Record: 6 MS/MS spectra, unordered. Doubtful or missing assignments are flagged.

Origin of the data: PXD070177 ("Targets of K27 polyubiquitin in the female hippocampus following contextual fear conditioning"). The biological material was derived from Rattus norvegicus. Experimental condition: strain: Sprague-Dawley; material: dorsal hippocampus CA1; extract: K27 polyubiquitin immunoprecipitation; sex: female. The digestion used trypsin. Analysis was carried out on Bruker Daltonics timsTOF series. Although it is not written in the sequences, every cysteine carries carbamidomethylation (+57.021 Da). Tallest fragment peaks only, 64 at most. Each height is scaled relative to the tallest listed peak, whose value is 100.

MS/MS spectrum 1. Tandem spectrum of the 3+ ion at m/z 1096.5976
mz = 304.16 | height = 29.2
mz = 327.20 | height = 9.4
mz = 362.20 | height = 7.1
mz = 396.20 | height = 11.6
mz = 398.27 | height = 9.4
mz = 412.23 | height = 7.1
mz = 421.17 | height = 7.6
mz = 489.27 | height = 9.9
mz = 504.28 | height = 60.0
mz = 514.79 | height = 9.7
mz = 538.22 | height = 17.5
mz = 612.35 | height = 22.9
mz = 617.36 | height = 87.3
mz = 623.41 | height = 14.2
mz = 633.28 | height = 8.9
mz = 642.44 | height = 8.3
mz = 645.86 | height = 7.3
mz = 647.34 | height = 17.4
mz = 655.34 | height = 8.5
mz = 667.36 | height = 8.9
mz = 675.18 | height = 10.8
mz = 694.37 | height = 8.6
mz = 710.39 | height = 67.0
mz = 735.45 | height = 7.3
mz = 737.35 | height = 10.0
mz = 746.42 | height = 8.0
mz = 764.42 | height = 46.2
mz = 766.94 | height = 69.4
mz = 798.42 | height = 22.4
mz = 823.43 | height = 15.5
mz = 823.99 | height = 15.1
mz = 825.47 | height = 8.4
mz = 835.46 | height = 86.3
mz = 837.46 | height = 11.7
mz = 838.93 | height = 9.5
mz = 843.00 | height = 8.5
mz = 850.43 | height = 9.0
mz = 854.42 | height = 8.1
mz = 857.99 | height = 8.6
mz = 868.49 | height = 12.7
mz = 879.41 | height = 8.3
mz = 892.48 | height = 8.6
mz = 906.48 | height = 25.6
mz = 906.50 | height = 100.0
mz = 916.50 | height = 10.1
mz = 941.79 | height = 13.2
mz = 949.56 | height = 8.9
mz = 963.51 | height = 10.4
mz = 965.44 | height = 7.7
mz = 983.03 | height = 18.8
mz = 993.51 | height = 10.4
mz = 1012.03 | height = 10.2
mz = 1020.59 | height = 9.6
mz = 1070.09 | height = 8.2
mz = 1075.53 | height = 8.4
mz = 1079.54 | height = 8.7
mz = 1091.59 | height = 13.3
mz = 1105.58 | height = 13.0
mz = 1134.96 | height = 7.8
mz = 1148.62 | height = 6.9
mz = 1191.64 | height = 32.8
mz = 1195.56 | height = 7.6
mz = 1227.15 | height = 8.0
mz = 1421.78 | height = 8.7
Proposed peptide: IVGGVWWFFTLIIISSYTANLAAFLTVER [fairly confident]
Order not fixed by the main ion series: I1-G4, V5-W6, F8-L21, T26-V27, E28-R29
Peak annotations:
mz = 304.16 | height = 29.2 | label = y2
mz = 327.20 | height = 9.4 | label = b4
mz = 362.20 | height = 7.1 | label = ?
mz = 396.20 | height = 11.6 | label = ?
mz = 398.27 | height = 9.4 | label = ?
mz = 412.23 | height = 7.1 | label = ?
mz = 421.17 | height = 7.6 | label = ?
mz = 489.27 | height = 9.9 | label = ?
mz = 504.28 | height = 60.0 | label = y4
mz = 514.79 | height = 9.7 | label = ?
mz = 538.22 | height = 17.5 | label = ?
mz = 612.35 | height = 22.9 | label = b6
mz = 617.36 | height = 87.3 | label = y5
mz = 623.41 | height = 14.2 | label = ?
mz = 633.28 | height = 8.9 | label = ?
mz = 642.44 | height = 8.3 | label = ?
mz = 645.86 | height = 7.3 | label = ?
mz = 647.34 | height = 17.4 | label = ?
mz = 655.34 | height = 8.5 | label = ?
mz = 667.36 | height = 8.9 | label = ?
mz = 675.18 | height = 10.8 | label = ?
mz = 694.37 | height = 8.6 | label = ?
mz = 710.39 | height = 67.0 | label = ?
mz = 735.45 | height = 7.3 | label = ?
mz = 737.35 | height = 10.0 | label = ?
mz = 746.42 | height = 8.0 | label = y6-H2O
mz = 764.42 | height = 46.2 | label = y6
mz = 766.94 | height = 69.4 | label = ?
mz = 798.42 | height = 22.4 | label = b7
mz = 823.43 | height = 15.5 | label = ?
mz = 823.99 | height = 15.1 | label = ?
mz = 825.47 | height = 8.4 | label = ?
mz = 835.46 | height = 86.3 | label = y7
mz = 837.46 | height = 11.7 | label = ?
mz = 838.93 | height = 9.5 | label = ?
mz = 843.00 | height = 8.5 | label = ?
mz = 850.43 | height = 9.0 | label = ?
mz = 854.42 | height = 8.1 | label = ?
mz = 857.99 | height = 8.6 | label = ?
mz = 868.49 | height = 12.7 | label = ?
mz = 879.41 | height = 8.3 | label = ?
mz = 892.48 | height = 8.6 | label = ?
mz = 906.48 | height = 25.6 | label = ?
mz = 906.50 | height = 100.0 | label = y8
mz = 916.50 | height = 10.1 | label = ?
mz = 941.79 | height = 13.2 | label = ?
mz = 949.56 | height = 8.9 | label = ?
mz = 963.51 | height = 10.4 | label = ?
mz = 965.44 | height = 7.7 | label = ?
mz = 983.03 | height = 18.8 | label = y18-NH3 2+
mz = 993.51 | height = 10.4 | label = ?
mz = 1012.03 | height = 10.2 | label = ?
mz = 1020.59 | height = 9.6 | label = ?
mz = 1070.09 | height = 8.2 | label = ?
mz = 1075.53 | height = 8.4 | label = ?
mz = 1079.54 | height = 8.7 | label = ?
mz = 1091.59 | height = 13.3 | label = ?
mz = 1105.58 | height = 13.0 | label = ?
mz = 1134.96 | height = 7.8 | label = ?
mz = 1148.62 | height = 6.9 | label = ?
mz = 1191.64 | height = 32.8 | label = ?
mz = 1195.56 | height = 7.6 | label = ?
mz = 1227.15 | height = 8.0 | label = ?
mz = 1421.78 | height = 8.7 | label = ?

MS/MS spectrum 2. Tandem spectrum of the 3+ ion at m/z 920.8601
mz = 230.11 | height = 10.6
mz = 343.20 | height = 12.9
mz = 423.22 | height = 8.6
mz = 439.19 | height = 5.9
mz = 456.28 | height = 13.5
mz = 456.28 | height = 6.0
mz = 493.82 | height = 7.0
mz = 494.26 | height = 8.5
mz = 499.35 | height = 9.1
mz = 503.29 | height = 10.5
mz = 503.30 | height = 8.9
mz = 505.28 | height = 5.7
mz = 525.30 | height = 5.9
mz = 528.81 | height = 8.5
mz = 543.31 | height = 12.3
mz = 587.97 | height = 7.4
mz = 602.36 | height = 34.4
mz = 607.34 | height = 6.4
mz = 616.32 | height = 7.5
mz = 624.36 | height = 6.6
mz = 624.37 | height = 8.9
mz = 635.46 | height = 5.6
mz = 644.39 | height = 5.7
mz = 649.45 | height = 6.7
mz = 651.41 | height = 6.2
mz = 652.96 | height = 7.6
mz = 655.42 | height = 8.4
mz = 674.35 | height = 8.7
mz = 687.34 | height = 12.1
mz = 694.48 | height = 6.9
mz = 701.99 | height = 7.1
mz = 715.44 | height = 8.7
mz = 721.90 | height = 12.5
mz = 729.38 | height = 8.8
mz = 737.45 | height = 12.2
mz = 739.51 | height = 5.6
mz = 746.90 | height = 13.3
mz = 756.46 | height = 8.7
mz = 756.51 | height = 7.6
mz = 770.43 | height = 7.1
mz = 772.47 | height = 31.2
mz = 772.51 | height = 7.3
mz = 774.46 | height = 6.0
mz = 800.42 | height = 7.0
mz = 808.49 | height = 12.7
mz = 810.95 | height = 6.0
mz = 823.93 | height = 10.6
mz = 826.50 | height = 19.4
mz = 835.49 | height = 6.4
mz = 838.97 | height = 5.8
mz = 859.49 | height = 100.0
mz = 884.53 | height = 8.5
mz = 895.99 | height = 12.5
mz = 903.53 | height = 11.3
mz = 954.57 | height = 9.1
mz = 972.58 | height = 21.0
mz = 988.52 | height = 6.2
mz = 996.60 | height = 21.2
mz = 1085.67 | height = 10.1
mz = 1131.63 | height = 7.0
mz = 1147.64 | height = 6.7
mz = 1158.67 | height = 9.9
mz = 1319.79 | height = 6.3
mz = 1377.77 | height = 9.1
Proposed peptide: TQILSVLAGLAAM(+15.99)VGYALLSGIVSIQR [confident]
Order not fixed by the main ion series: T1-Q2, V6-A8, G9-L10, A11-G15, Y16-A17, S24-R27
Peak annotations:
mz = 230.11 | height = 10.6 | label = b2
mz = 343.20 | height = 12.9 | label = b3
mz = 423.22 | height = 8.6 | label = ?
mz = 439.19 | height = 5.9 | label = ?
mz = 456.28 | height = 13.5 | label = ?
mz = 456.28 | height = 6.0 | label = b4
mz = 493.82 | height = 7.0 | label = ?
mz = 494.26 | height = 8.5 | label = ?
mz = 499.35 | height = 9.1 | label = ?
mz = 503.29 | height = 10.5 | label = ?
mz = 503.30 | height = 8.9 | label = y4
mz = 505.28 | height = 5.7 | label = ?
mz = 525.30 | height = 5.9 | label = b5-H2O
mz = 528.81 | height = 8.5 | label = ?
mz = 543.31 | height = 12.3 | label = b5
mz = 587.97 | height = 7.4 | label = ?
mz = 602.36 | height = 34.4 | label = y5
mz = 607.34 | height = 6.4 | label = ?
mz = 616.32 | height = 7.5 | label = ?
mz = 624.36 | height = 6.6 | label = ?
mz = 624.37 | height = 8.9 | label = b6-H2O
mz = 635.46 | height = 5.6 | label = ?
mz = 644.39 | height = 5.7 | label = ?
mz = 649.45 | height = 6.7 | label = ?
mz = 651.41 | height = 6.2 | label = ?
mz = 652.96 | height = 7.6 | label = ?
mz = 655.42 | height = 8.4 | label = ?
mz = 674.35 | height = 8.7 | label = ?
mz = 687.34 | height = 12.1 | label = ?
mz = 694.48 | height = 6.9 | label = ?
mz = 701.99 | height = 7.1 | label = ?
mz = 715.44 | height = 8.7 | label = y6
mz = 721.90 | height = 12.5 | label = ?
mz = 729.38 | height = 8.8 | label = ?
mz = 737.45 | height = 12.2 | label = b7-H2O
mz = 739.51 | height = 5.6 | label = ?
mz = 746.90 | height = 13.3 | label = ?
mz = 756.46 | height = 8.7 | label = ?
mz = 756.51 | height = 7.6 | label = ?
mz = 770.43 | height = 7.1 | label = ?
mz = 772.47 | height = 31.2 | label = y7
mz = 772.51 | height = 7.3 | label = ?
mz = 774.46 | height = 6.0 | label = ?
mz = 800.42 | height = 7.0 | label = ?
mz = 808.49 | height = 12.7 | label = b8-H2O
mz = 810.95 | height = 6.0 | label = ?
mz = 823.93 | height = 10.6 | label = ?
mz = 826.50 | height = 19.4 | label = b8
mz = 835.49 | height = 6.4 | label = ?
mz = 838.97 | height = 5.8 | label = y16-NH3 2+
mz = 859.49 | height = 100.0 | label = y8
mz = 884.53 | height = 8.5 | label = ?
mz = 895.99 | height = 12.5 | label = ?
mz = 903.53 | height = 11.3 | label = ?
mz = 954.57 | height = 9.1 | label = y9-H2O
mz = 972.58 | height = 21.0 | label = y9
mz = 988.52 | height = 6.2 | label = ?
mz = 996.60 | height = 21.2 | label = b10
mz = 1085.67 | height = 10.1 | label = y10
mz = 1131.63 | height = 7.0 | label = ?
mz = 1147.64 | height = 6.7 | label = ?
mz = 1158.67 | height = 9.9 | label = ?
mz = 1319.79 | height = 6.3 | label = y12
mz = 1377.77 | height = 9.1 | label = ?

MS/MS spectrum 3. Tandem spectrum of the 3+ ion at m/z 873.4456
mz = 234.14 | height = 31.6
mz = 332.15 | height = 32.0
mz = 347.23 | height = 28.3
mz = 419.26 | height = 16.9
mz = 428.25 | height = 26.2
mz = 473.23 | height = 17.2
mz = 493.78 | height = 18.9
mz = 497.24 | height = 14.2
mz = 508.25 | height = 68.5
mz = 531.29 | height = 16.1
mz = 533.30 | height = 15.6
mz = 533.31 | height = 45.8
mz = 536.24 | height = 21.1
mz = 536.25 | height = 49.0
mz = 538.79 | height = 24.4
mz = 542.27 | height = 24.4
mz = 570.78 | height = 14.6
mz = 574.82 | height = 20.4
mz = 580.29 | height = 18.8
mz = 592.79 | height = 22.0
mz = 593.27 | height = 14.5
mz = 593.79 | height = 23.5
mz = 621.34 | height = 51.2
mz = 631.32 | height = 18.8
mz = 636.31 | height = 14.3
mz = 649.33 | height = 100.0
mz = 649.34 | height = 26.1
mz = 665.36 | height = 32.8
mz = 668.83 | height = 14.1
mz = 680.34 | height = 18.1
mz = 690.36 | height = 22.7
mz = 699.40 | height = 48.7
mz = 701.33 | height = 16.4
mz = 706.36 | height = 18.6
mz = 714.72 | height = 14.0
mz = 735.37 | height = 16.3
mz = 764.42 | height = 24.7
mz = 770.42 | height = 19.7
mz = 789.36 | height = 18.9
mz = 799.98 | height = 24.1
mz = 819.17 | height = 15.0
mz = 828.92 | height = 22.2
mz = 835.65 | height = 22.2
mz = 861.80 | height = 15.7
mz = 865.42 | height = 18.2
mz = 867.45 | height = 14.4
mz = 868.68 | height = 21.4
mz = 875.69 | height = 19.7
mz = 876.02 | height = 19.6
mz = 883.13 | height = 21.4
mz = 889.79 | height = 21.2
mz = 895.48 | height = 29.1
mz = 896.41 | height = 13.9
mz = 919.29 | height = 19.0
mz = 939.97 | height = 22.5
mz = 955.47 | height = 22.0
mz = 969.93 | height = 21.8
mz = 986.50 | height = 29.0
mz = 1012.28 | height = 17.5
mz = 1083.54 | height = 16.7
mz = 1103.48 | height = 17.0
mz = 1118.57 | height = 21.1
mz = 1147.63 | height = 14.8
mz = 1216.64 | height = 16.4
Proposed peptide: YSVWIGGSILASLSTFQQM(+15.99)WISK [confident]
Order not fixed by the main ion series: Y1-W4, G7-A11, S12-L13, F16-Q18, S22-K23
Peak annotations:
mz = 234.14 | height = 31.6 | label = y2
mz = 332.15 | height = 32.0 | label = ?
mz = 347.23 | height = 28.3 | label = y3
mz = 419.26 | height = 16.9 | label = ?
mz = 428.25 | height = 26.2 | label = ?
mz = 473.23 | height = 17.2 | label = ?
mz = 493.78 | height = 18.9 | label = ?
mz = 497.24 | height = 14.2 | label = ?
mz = 508.25 | height = 68.5 | label = ?
mz = 531.29 | height = 16.1 | label = ?
mz = 533.30 | height = 15.6 | label = ?
mz = 533.31 | height = 45.8 | label = y4
mz = 536.24 | height = 21.1 | label = ?
mz = 536.25 | height = 49.0 | label = b4
mz = 538.79 | height = 24.4 | label = ?
mz = 542.27 | height = 24.4 | label = y8 2+
mz = 570.78 | height = 14.6 | label = ?
mz = 574.82 | height = 20.4 | label = ?
mz = 580.29 | height = 18.8 | label = ?
mz = 592.79 | height = 22.0 | label = y9 2+
mz = 593.27 | height = 14.5 | label = ?
mz = 593.79 | height = 23.5 | label = ?
mz = 621.34 | height = 51.2 | label = a5
mz = 631.32 | height = 18.8 | label = b5-H2O
mz = 636.31 | height = 14.3 | label = y10 2+
mz = 649.33 | height = 100.0 | label = ?
mz = 649.34 | height = 26.1 | label = b5
mz = 665.36 | height = 32.8 | label = ?
mz = 668.83 | height = 14.1 | label = ?
mz = 680.34 | height = 18.1 | label = y5
mz = 690.36 | height = 22.7 | label = ?
mz = 699.40 | height = 48.7 | label = ?
mz = 701.33 | height = 16.4 | label = ?
mz = 706.36 | height = 18.6 | label = b6
mz = 714.72 | height = 14.0 | label = ?
mz = 735.37 | height = 16.3 | label = ?
mz = 764.42 | height = 24.7 | label = ?
mz = 770.42 | height = 19.7 | label = ?
mz = 789.36 | height = 18.9 | label = ?
mz = 799.98 | height = 24.1 | label = ?
mz = 819.17 | height = 15.0 | label = ?
mz = 828.92 | height = 22.2 | label = ?
mz = 835.65 | height = 22.2 | label = ?
mz = 861.80 | height = 15.7 | label = ?
mz = 865.42 | height = 18.2 | label = ?
mz = 867.45 | height = 14.4 | label = parent-H2O 3+
mz = 868.68 | height = 21.4 | label = ?
mz = 875.69 | height = 19.7 | label = ?
mz = 876.02 | height = 19.6 | label = ?
mz = 883.13 | height = 21.4 | label = ?
mz = 889.79 | height = 21.2 | label = ?
mz = 895.48 | height = 29.1 | label = ?
mz = 896.41 | height = 13.9 | label = ?
mz = 919.29 | height = 19.0 | label = ?
mz = 939.97 | height = 22.5 | label = ?
mz = 955.47 | height = 22.0 | label = ?
mz = 969.93 | height = 21.8 | label = ?
mz = 986.50 | height = 29.0 | label = ?
mz = 1012.28 | height = 17.5 | label = ?
mz = 1083.54 | height = 16.7 | label = y8
mz = 1103.48 | height = 17.0 | label = ?
mz = 1118.57 | height = 21.1 | label = ?
mz = 1147.63 | height = 14.8 | label = b11
mz = 1216.64 | height = 16.4 | label = b12-H2O

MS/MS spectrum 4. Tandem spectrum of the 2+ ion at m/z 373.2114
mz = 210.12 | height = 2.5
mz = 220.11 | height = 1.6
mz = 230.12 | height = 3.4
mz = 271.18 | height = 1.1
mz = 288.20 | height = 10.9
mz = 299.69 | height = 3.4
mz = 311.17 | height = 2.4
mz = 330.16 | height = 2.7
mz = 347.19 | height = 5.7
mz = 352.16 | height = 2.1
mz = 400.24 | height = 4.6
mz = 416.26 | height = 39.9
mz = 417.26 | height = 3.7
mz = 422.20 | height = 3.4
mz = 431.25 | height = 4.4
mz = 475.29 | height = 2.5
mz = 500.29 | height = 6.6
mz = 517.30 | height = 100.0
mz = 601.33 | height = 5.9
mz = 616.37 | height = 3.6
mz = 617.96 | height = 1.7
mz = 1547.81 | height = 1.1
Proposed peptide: EVTGALR [confident]
Order not fixed by the main ion series: G4-A5, L6-R7
Peak annotations:
mz = 210.12 | height = 2.5 | label = ?
mz = 220.11 | height = 1.6 | label = ?
mz = 230.12 | height = 3.4 | label = ?
mz = 271.18 | height = 1.1 | label = y2-NH3
mz = 288.20 | height = 10.9 | label = y2
mz = 299.69 | height = 3.4 | label = y6-H2O 2+
mz = 311.17 | height = 2.4 | label = ?
mz = 330.16 | height = 2.7 | label = b3
mz = 347.19 | height = 5.7 | label = ?
mz = 352.16 | height = 2.1 | label = ?
mz = 400.24 | height = 4.6 | label = ?
mz = 416.26 | height = 39.9 | label = y4
mz = 417.26 | height = 3.7 | label = ?
mz = 422.20 | height = 3.4 | label = ?
mz = 431.25 | height = 4.4 | label = ?
mz = 475.29 | height = 2.5 | label = ?
mz = 500.29 | height = 6.6 | label = y5-NH3
mz = 517.30 | height = 100.0 | label = y5
mz = 601.33 | height = 5.9 | label = ?
mz = 616.37 | height = 3.6 | label = y6
mz = 617.96 | height = 1.7 | label = ?
mz = 1547.81 | height = 1.1 | label = ?

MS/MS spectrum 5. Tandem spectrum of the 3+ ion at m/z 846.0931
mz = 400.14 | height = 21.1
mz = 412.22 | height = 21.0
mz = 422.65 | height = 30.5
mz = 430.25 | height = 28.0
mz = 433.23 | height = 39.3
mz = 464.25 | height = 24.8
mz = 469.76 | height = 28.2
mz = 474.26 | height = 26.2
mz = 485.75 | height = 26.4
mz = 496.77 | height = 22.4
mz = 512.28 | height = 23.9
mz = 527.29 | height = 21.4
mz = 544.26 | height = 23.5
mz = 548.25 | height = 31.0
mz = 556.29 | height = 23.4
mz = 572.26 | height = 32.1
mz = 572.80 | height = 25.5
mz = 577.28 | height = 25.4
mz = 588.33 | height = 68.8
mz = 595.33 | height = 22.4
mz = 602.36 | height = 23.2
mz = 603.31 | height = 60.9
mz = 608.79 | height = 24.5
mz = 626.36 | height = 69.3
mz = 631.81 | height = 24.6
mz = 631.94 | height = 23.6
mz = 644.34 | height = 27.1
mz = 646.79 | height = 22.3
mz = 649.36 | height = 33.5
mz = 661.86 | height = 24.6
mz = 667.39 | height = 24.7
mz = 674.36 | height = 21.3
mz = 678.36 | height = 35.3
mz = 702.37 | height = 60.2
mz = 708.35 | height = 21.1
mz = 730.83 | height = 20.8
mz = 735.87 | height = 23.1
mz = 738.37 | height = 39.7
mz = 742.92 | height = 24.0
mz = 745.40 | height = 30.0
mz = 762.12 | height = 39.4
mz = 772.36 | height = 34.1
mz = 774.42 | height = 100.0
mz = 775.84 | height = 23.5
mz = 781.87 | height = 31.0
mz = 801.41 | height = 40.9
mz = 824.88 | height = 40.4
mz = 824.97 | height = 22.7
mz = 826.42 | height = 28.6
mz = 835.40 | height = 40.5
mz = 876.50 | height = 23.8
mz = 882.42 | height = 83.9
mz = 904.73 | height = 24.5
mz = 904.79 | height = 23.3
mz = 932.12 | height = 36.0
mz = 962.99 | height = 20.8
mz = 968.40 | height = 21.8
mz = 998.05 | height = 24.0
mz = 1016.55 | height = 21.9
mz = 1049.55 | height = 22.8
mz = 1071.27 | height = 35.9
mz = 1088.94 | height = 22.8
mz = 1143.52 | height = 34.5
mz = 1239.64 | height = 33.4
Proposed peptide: VLQWVFAIFAFATCGSYTGELR [fairly confident]
Order not fixed by the main ion series: V1-W4, F6-A12, T13-C14, G15-S16, Y17-T18, G19-R22
Peak annotations:
mz = 400.14 | height = 21.1 | label = ?
mz = 412.22 | height = 21.0 | label = ?
mz = 422.65 | height = 30.5 | label = ?
mz = 430.25 | height = 28.0 | label = ?
mz = 433.23 | height = 39.3 | label = ?
mz = 464.25 | height = 24.8 | label = ?
mz = 469.76 | height = 28.2 | label = ?
mz = 474.26 | height = 26.2 | label = y4
mz = 485.75 | height = 26.4 | label = ?
mz = 496.77 | height = 22.4 | label = ?
mz = 512.28 | height = 23.9 | label = ?
mz = 527.29 | height = 21.4 | label = b4
mz = 544.26 | height = 23.5 | label = ?
mz = 548.25 | height = 31.0 | label = ?
mz = 556.29 | height = 23.4 | label = ?
mz = 572.26 | height = 32.1 | label = y10 2+
mz = 572.80 | height = 25.5 | label = ?
mz = 577.28 | height = 25.4 | label = ?
mz = 588.33 | height = 68.8 | label = ?
mz = 595.33 | height = 22.4 | label = ?
mz = 602.36 | height = 23.2 | label = ?
mz = 603.31 | height = 60.9 | label = ?
mz = 608.79 | height = 24.5 | label = ?
mz = 626.36 | height = 69.3 | label = b5
mz = 631.81 | height = 24.6 | label = ?
mz = 631.94 | height = 23.6 | label = ?
mz = 644.34 | height = 27.1 | label = ?
mz = 646.79 | height = 22.3 | label = ?
mz = 649.36 | height = 33.5 | label = ?
mz = 661.86 | height = 24.6 | label = ?
mz = 667.39 | height = 24.7 | label = ?
mz = 674.36 | height = 21.3 | label = ?
mz = 678.36 | height = 35.3 | label = ?
mz = 702.37 | height = 60.2 | label = ?
mz = 708.35 | height = 21.1 | label = ?
mz = 730.83 | height = 20.8 | label = ?
mz = 735.87 | height = 23.1 | label = ?
mz = 738.37 | height = 39.7 | label = y6
mz = 742.92 | height = 24.0 | label = ?
mz = 745.40 | height = 30.0 | label = ?
mz = 762.12 | height = 39.4 | label = ?
mz = 772.36 | height = 34.1 | label = ?
mz = 774.42 | height = 100.0 | label = ?
mz = 775.84 | height = 23.5 | label = ?
mz = 781.87 | height = 31.0 | label = y14-NH3 2+
mz = 801.41 | height = 40.9 | label = ?
mz = 824.88 | height = 40.4 | label = ?
mz = 824.97 | height = 22.7 | label = ?
mz = 826.42 | height = 28.6 | label = ?
mz = 835.40 | height = 40.5 | label = ?
mz = 876.50 | height = 23.8 | label = ?
mz = 882.42 | height = 83.9 | label = y8
mz = 904.73 | height = 24.5 | label = ?
mz = 904.79 | height = 23.3 | label = ?
mz = 932.12 | height = 36.0 | label = ?
mz = 962.99 | height = 20.8 | label = ?
mz = 968.40 | height = 21.8 | label = ?
mz = 998.05 | height = 24.0 | label = ?
mz = 1016.55 | height = 21.9 | label = ?
mz = 1049.55 | height = 22.8 | label = ?
mz = 1071.27 | height = 35.9 | label = ?
mz = 1088.94 | height = 22.8 | label = ?
mz = 1143.52 | height = 34.5 | label = y10
mz = 1239.64 | height = 33.4 | label = ?

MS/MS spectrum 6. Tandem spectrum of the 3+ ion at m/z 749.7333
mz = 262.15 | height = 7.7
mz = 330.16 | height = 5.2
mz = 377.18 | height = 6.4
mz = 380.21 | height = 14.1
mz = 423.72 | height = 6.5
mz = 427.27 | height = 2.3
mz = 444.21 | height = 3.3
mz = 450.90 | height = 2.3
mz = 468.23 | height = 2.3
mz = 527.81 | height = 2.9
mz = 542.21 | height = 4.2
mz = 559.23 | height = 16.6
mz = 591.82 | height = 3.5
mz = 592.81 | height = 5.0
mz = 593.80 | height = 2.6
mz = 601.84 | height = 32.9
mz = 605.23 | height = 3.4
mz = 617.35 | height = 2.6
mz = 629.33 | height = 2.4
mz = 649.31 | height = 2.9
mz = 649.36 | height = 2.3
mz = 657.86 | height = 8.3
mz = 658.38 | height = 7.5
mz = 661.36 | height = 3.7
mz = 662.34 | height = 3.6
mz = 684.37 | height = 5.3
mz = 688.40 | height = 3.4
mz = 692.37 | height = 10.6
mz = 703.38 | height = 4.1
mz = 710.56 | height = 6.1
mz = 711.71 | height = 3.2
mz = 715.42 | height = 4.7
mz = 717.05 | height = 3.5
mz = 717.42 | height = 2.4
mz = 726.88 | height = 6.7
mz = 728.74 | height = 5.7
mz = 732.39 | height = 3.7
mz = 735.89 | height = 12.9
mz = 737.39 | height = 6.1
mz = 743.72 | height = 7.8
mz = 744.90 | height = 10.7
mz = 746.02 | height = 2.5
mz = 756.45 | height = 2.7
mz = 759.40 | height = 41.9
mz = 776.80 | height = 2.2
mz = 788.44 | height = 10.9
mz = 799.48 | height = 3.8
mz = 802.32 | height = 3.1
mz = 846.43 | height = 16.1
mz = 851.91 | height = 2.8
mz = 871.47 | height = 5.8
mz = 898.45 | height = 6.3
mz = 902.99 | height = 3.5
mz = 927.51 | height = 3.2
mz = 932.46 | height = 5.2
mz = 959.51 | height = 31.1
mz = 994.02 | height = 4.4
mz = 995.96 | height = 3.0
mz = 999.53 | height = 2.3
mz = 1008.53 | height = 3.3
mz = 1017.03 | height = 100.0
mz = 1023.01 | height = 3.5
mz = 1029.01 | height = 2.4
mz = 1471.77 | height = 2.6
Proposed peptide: LTQRM(+15.99)LLSQTKCQLSIDPV [tentative]
Peak annotations:
mz = 262.15 | height = 7.7 | label = ?
mz = 330.16 | height = 5.2 | label = y3
mz = 377.18 | height = 6.4 | label = ?
mz = 380.21 | height = 14.1 | label = b6 2+
mz = 423.72 | height = 6.5 | label = ?
mz = 427.27 | height = 2.3 | label = ?
mz = 444.21 | height = 3.3 | label = ?
mz = 450.90 | height = 2.3 | label = ?
mz = 468.23 | height = 2.3 | label = ?
mz = 527.81 | height = 2.9 | label = ?
mz = 542.21 | height = 4.2 | label = ?
mz = 559.23 | height = 16.6 | label = ?
mz = 591.82 | height = 3.5 | label = ?
mz = 592.81 | height = 5.0 | label = ?
mz = 593.80 | height = 2.6 | label = ?
mz = 601.84 | height = 32.9 | label = ?
mz = 605.23 | height = 3.4 | label = ?
mz = 617.35 | height = 2.6 | label = ?
mz = 629.33 | height = 2.4 | label = ?
mz = 649.31 | height = 2.9 | label = ?
mz = 649.36 | height = 2.3 | label = ?
mz = 657.86 | height = 8.3 | label = ?
mz = 658.38 | height = 7.5 | label = ?
mz = 661.36 | height = 3.7 | label = ?
mz = 662.34 | height = 3.6 | label = ?
mz = 684.37 | height = 5.3 | label = ?
mz = 688.40 | height = 3.4 | label = ?
mz = 692.37 | height = 10.6 | label = ?
mz = 703.38 | height = 4.1 | label = ?
mz = 710.56 | height = 6.1 | label = ?
mz = 711.71 | height = 3.2 | label = ?
mz = 715.42 | height = 4.7 | label = ?
mz = 717.05 | height = 3.5 | label = ?
mz = 717.42 | height = 2.4 | label = ?
mz = 726.88 | height = 6.7 | label = ?
mz = 728.74 | height = 5.7 | label = ?
mz = 732.39 | height = 3.7 | label = ?
mz = 735.89 | height = 12.9 | label = y13-H2O 2+
mz = 737.39 | height = 6.1 | label = ?
mz = 743.72 | height = 7.8 | label = parent-H2O 3+
mz = 744.90 | height = 10.7 | label = y13 2+
mz = 746.02 | height = 2.5 | label = ?
mz = 756.45 | height = 2.7 | label = ?
mz = 759.40 | height = 41.9 | label = ?
mz = 776.80 | height = 2.2 | label = ?
mz = 788.44 | height = 10.9 | label = ?
mz = 799.48 | height = 3.8 | label = ?
mz = 802.32 | height = 3.1 | label = ?
mz = 846.43 | height = 16.1 | label = ?
mz = 851.91 | height = 2.8 | label = ?
mz = 871.47 | height = 5.8 | label = ?
mz = 898.45 | height = 6.3 | label = ?
mz = 902.99 | height = 3.5 | label = b15 2+
mz = 927.51 | height = 3.2 | label = ?
mz = 932.46 | height = 5.2 | label = ?
mz = 959.51 | height = 31.1 | label = b16 2+
mz = 994.02 | height = 4.4 | label = ?
mz = 995.96 | height = 3.0 | label = ?
mz = 999.53 | height = 2.3 | label = ?
mz = 1008.53 | height = 3.3 | label = b17-NH3 2+
mz = 1017.03 | height = 100.0 | label = b17 2+
mz = 1023.01 | height = 3.5 | label = ?
mz = 1029.01 | height = 2.4 | label = ?
mz = 1471.77 | height = 2.6 | label = y13-NH3